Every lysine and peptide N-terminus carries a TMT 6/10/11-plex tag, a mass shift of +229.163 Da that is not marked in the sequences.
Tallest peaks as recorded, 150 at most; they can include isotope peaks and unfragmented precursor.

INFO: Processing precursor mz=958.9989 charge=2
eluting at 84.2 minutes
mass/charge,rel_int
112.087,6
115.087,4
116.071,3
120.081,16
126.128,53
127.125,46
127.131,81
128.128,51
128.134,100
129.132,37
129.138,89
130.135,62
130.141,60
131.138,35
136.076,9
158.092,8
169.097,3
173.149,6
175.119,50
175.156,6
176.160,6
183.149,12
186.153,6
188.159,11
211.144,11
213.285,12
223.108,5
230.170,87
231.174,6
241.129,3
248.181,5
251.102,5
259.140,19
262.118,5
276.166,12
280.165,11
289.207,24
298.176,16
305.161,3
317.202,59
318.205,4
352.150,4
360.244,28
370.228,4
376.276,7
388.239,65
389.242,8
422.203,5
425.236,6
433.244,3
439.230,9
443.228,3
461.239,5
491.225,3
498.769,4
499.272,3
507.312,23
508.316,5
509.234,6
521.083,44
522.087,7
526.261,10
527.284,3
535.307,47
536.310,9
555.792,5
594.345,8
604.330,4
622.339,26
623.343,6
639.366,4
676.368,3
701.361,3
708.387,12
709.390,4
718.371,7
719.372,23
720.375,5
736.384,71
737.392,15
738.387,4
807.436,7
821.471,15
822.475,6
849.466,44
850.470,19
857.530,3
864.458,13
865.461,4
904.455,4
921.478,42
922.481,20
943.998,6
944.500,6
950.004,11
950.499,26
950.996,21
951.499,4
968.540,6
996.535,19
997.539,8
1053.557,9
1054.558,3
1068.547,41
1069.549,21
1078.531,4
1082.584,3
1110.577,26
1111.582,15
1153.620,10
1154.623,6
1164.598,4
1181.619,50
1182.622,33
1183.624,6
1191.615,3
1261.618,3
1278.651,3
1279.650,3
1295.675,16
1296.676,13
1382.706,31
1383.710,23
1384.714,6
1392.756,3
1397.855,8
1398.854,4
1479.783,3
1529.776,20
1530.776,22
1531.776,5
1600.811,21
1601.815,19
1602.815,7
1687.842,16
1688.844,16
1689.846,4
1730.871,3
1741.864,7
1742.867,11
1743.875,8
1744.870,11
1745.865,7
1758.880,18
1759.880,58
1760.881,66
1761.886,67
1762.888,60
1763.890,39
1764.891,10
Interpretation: SAFSNLFGGAPLSYTR
Confidence: 99%
Formula: C85[13C]4H134N21[15N]O25; Bonds covered: 14 of 15; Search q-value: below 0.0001; Protein: Transferrin receptor protein 1 (TFRC, Q2V905); Residues: 6-21; Species: Equus caballus
Fragment ions:
  175.12 y1
  276.17 y2
  439.23 y3
  526.26 y4
  807.44 y7
  864.46 y8
  921.48 y9
  461.24 y9++
  1068.55 y10
  1295.68 y12
  1382.71 y13
  1529.78 y14
  1600.81 y15
  317.20 b1
  388.24 b2
  535.31 b3
  622.34 b4
  736.38 b5
  849.47 b6
  996.54 b7
  1053.56 b8
  1110.58 b9
  1181.62 b10
  158.09 y1-NH3
  259.14 y2-NH3
  422.20 y3-NH3
  509.23 y4-NH3
  719.37 y6-NH3
  904.46 y9-NH3
  370.23 b2-H2O
  604.33 b4-H2O
  718.37 b5-H2O
  1164.60 b10-NH3
  289.21 a1
  360.24 a2
  507.31 a3
  594.35 a4
  708.39 a5
  821.47 a6
  968.54 a7
  1082.58 a9
  1153.62 a10
  950.00 parent-H2O++
  950.50 parent-NH3++
  169.10 AP internal
  183.15 PL-CO internal
  211.14 PL internal
  223.11 SY-CO internal
  251.10 SY internal
  262.12 FGG internal
  280.17 PLS-H2O internal
  298.18 PLS internal
  352.15 SYT internal
  112.09 imm. R-NH3
  120.08 imm. F
  136.08 imm. Y
  230.17 intact tag
  126.13 reporter
  127.13 reporter
  127.13 reporter
  128.13 reporter
  128.13 reporter
  129.13 reporter
  129.14 reporter
  130.14 reporter
  130.14 reporter
  131.14 reporter
  231.17 intact tag isotope
  318.21 b1 isotope
  389.24 b2 isotope
  508.32 a3 isotope
  536.31 b3 isotope
  623.34 b4 isotope
  709.39 a5 isotope
  720.38 y6-NH3 isotope
  737.39 b5 isotope
  822.48 a6 isotope
  850.47 b6 isotope
  865.46 y8 isotope
  922.48 y9 isotope
  951.00 parent-NH3++ isotope
  951.50 parent-NH3++ 2nd isotope
  997.54 b7 isotope
  1054.56 b8 isotope
  1069.55 y10 isotope
  1111.58 b9 isotope
  1154.62 a10 isotope
  1182.62 b10 isotope
  1183.62 b10 2nd isotope
  1296.68 y12 isotope
  1383.71 y13 isotope
  1384.71 y13 2nd isotope
  1530.78 y14 isotope
  1531.78 y14 2nd isotope
  1601.82 y15 isotope
  1602.82 y15 2nd isotope

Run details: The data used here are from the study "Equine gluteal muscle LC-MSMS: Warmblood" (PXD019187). organism=Equus caballus. Conditions of this sample: strain: Warmblood; material: gluteus medius muscle; mixed groups: myofibrillar myopathy and control horses in one TMT10 set; extract: RIPA buffer protein extract, tryptic peptides. The proteins underwent trypsin digestion. Instrument = Q Exactive HF.